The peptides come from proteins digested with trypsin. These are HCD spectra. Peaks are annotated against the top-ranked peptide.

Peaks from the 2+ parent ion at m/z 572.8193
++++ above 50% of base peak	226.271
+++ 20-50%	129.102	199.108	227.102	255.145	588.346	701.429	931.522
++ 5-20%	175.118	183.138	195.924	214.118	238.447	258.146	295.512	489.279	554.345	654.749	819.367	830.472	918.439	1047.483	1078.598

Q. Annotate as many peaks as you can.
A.
175.118	y1
489.279	y4
588.346	y5
701.429	y6
830.472	y7
931.522	y8
214.118	b2

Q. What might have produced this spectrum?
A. VNTEIVSVQR (0.99)

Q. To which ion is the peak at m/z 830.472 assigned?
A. Ion y7 is the peak at m/z 830.472: the last 7 residues (EIVSVQR), charge 1+.